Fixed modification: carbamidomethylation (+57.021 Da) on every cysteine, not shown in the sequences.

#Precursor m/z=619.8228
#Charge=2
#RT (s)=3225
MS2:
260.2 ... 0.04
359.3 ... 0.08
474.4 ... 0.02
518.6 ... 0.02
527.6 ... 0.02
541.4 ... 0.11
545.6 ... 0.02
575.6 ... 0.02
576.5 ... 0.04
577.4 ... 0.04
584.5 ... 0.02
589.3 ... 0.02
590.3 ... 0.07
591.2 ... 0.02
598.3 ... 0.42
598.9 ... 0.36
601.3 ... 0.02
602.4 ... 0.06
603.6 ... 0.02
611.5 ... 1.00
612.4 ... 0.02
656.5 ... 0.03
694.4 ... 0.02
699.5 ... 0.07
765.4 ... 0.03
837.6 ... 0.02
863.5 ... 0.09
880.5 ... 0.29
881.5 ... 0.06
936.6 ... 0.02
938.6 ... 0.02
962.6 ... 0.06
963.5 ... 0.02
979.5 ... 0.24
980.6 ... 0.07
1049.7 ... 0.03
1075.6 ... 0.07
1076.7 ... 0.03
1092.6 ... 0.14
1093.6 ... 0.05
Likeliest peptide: (carb)-TRETYADVIK
Match probability: 0.75
Matched peaks:
mz,ion
880.5,b7
979.5,b8
1092.6,b9
863.5,b7-NH3
359.3,y3
980.6,b8 13C
1075.6,b9-NH3
962.6,b8-NH3
881.5,b7 13C
1093.6,b9 13C
260.2,y2
765.4,b6
474.4,y4
963.5,b8-NH3 13C
694.4,b5
938.6,y8

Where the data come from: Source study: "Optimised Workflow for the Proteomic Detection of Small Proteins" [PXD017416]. The sample was prepared from Bacillus subtilis subsp. subtilis str. 168. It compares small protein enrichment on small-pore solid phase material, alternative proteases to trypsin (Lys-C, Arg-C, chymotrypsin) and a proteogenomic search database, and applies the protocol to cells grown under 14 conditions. Protease for the digest: trypsin. Method used for fragmentation: CID. Fragments were measured at unit resolution, so match them within 0.5 m/z.